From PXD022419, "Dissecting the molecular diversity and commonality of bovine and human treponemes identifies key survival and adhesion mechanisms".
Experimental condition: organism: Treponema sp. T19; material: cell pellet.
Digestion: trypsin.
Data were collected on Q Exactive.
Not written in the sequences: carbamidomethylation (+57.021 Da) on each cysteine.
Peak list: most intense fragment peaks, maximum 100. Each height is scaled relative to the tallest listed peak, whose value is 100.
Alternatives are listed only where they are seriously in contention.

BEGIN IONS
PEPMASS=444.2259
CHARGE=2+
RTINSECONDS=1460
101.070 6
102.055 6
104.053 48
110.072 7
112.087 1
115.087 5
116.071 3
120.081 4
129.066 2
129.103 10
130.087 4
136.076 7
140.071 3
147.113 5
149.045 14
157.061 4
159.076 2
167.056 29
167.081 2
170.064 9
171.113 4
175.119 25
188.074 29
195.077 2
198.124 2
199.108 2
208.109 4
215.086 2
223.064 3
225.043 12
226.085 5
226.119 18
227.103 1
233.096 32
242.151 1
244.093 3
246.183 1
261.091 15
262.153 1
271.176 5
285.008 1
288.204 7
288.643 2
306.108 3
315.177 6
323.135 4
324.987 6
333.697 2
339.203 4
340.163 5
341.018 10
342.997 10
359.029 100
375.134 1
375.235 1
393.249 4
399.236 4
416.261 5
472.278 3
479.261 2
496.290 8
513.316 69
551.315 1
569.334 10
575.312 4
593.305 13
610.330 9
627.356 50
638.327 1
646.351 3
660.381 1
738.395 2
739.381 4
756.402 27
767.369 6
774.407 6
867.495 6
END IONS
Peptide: MENPQIR (99%)
Formula: C36H62N12O12S
Theoretical neutral mass: 886.4331 Da
Error: +4.7 ppm
Intensity explained: 49%
Backbone bonds with an ion: 6 of 6
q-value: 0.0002
Source protein: Phospholipid/glycerol acyltransferase domain-containing protein (HMPREF9195_00819, A0AA87TFA3)
Residues: 35-41
Observed mass: 886.437 Da
Stretches of unproven order: none
Fragment ions: 101.07: immonium Q, 102.06: immonium E, 104.05: immonium M, 112.09: immonium R-NH3, 175.12: y1+, 198.12: internal PQ-CO, 226.09: internal EN-H2O, 226.12: internal PQ, 233.10: a2+, 242.15: internal QI, 244.09: internal EN, 261.09: b2+, 271.18: y2-NH3+, 288.20: y2+, 339.20: internal PQI, 340.16: internal NPQ, 375.13: b3+, 399.24: y3-NH3+, 416.26: y3+, 496.29: y4-NH3+, 513.32: y4+, 610.33: y5-NH3+, 627.36: y5+, 738.40: y6-H2O+, 739.38: y6-NH3+, 756.40: y6+